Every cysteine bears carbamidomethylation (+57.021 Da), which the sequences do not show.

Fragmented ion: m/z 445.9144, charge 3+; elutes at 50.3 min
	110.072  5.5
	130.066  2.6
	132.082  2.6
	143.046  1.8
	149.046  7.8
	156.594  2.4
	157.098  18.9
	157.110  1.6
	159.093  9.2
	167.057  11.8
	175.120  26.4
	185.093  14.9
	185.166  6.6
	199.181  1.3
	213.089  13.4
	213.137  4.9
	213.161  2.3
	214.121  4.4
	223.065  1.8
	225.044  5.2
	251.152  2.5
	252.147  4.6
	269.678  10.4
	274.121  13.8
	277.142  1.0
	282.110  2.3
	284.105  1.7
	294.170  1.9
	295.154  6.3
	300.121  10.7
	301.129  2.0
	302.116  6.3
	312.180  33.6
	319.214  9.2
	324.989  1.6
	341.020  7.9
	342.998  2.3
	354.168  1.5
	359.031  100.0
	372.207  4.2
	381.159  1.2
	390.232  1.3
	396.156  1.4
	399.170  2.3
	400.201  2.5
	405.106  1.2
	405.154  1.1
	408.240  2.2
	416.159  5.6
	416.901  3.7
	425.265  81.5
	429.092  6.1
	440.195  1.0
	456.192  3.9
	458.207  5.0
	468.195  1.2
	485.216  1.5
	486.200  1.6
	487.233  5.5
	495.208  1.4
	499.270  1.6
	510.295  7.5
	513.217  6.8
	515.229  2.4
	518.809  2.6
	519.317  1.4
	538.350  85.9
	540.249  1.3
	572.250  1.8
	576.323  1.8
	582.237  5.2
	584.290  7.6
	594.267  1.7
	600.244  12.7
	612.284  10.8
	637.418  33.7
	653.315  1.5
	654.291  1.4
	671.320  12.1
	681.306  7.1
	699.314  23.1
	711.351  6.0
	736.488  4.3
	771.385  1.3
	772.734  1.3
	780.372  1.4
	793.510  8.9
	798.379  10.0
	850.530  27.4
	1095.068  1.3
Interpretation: SPDWGGVVILHR
Probability: 99%
Modified residues: none | Chemical formula: C61H94N18O16 | Precursor mass error: +8.9 ppm | Species: Homo sapiens | Stretches of unproven order: none
Ion assignments: 110.072: immonium H | 156.594: y2 2+ | 157.098: a2 | 157.110: y1-H2O | 159.093: immonium W | 175.120: y1 | 185.093: b2 | 185.166: internal-VI-CO | 213.089: internal-PD | 213.137: y3 2+ | 213.161: internal-VI | 214.121: internal-GGV | 251.152: internal-LH | 269.678: y4 2+ | 274.121: internal-DW-CO | 282.110: b3-H2O | 294.170: y2-H2O | 295.154: y2-NH3 | 300.121: b3 | 301.129: internal-WGG | 302.116: internal-DW | 312.180: y2 | 319.214: y5 2+ | 399.170: internal-PDW | 400.201: internal-WGGV | 408.240: y3-NH3 | 416.159: internal-DWGG | 416.901: y11 3+ | 425.265: y3 | 456.192: internal-PDWG | 458.207: a4 | 468.195: b4-H2O | 486.200: b4 | 510.295: y9-NH3 2+ | 518.809: y9 2+ | 538.350: y4 | 572.250: a6 | 576.323: y10 2+ | 582.237: b6-H2O | 600.244: b6 | 612.284: internal-PDWGGV | 637.418: y5 | 671.320: a7 | 681.306: b7-H2O | 699.314: b7 | 736.488: y6 | 780.372: b8-H2O | 793.510: y7 | 798.379: b8 | 850.530: y8

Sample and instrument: The sample was taken from Homo sapiens. The peptide ions were fragmented by HCD.